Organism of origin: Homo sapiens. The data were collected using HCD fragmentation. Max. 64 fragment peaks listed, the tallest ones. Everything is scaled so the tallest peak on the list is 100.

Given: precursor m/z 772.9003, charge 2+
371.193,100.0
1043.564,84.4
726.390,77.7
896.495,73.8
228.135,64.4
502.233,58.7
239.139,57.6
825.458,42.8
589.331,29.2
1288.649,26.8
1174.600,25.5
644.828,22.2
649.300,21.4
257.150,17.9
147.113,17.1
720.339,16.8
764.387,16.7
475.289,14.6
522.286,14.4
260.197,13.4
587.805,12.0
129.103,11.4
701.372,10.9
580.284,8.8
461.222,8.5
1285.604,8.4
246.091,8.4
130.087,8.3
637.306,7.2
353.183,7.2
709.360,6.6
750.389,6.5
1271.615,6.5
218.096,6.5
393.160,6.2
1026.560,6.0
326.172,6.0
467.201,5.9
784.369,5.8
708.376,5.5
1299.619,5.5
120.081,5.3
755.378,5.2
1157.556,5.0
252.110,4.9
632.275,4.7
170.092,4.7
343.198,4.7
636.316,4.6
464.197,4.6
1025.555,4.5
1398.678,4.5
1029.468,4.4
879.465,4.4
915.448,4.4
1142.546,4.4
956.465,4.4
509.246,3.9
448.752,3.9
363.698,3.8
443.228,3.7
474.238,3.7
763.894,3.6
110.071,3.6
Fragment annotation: H immonium at 110.07; F immonium at 120.08; y1-H2O at 129.10; y1-NH3 at 130.09; y1 at 147.11; int(NM-CO) at 218.10; int(IN) at 228.14; b2-H2O at 239.14; int(NM) at 246.09; int(HN) at 252.11; b2 at 257.15; y2 at 260.20; a3 at 343.20; b3-H2O at 353.18; y6 2+ at 363.70; b3 at 371.19; int(NMF) at 393.16; int(NSQL) at 443.23; y8 2+ at 448.75; int(NMFA) at 464.20; int(HNSQ) at 467.20; a4 at 474.24; y4 at 475.29; b4 at 502.23; y9 2+ at 522.29; y10 2+ at 587.81; y5 at 589.33; b5-NH3 at 632.28; y11-NH3 2+ at 636.32; y11 2+ at 644.83; b5 at 649.30; y12 2+ at 701.37; y6-H2O at 708.38; y6-NH3 at 709.36; b6 at 720.34; y6 at 726.39; precursor-H2O 2+ at 763.89; precursor-NH3 2+ at 764.39; y7 at 825.46; y8-NH3 at 879.47; y8 at 896.50; b8 at 956.47; y9-H2O at 1025.56; y9 at 1043.56; y10 at 1174.60; y11-NH3 at 1271.62; b11 at 1285.60; y11 at 1288.65; b12 at 1398.68
Proposed sequence: [Acetyl]-TINMFAVHNSQLK (confidence 0.99)
Elemental formula: C68H109N19O20S; Calculated monoisotopic mass: 1543.7817 Da; Precursor error: +2.8 ppm; Bond coverage: 11 of 12; Precursor neutral mass: 1543.786 Da; Residues whose order the peaks leave open: S10-Q11